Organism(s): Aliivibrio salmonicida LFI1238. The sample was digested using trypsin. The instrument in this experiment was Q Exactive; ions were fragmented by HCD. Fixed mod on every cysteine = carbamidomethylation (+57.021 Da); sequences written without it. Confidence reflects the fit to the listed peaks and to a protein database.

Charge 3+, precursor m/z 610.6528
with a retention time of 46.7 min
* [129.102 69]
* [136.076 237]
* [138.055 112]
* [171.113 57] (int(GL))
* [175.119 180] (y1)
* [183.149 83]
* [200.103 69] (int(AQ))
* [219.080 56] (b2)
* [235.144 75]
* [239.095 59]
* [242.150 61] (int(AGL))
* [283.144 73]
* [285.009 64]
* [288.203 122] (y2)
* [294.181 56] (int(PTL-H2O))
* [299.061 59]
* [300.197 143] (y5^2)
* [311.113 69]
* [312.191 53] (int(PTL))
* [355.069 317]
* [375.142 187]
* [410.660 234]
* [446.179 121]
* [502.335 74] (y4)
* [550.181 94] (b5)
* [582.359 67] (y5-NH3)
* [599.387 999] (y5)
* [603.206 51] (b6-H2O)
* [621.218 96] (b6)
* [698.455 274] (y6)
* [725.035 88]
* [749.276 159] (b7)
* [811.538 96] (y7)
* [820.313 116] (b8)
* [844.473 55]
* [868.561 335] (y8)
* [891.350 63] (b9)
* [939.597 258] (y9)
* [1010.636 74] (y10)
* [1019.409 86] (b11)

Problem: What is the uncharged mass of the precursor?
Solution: 1828.937 Da; that is (m/z − 1.00728) times 3.

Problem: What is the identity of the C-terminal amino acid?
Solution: Arginine (R).

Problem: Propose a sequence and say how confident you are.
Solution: AM[+15.9949]SDEAQAAAGLVPTLLR
Certainty: firm

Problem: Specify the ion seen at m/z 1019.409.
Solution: It is b11 at m/z 1019.409: the first 11 residues (AMSDEAQAAAG), charge 1+.

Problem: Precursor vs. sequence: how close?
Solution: The expected m/z is 610.6524, making the error +0.7 ppm.

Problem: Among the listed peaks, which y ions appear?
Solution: y1, y2, y4, y5, y6, y7, y8, y9 and y10.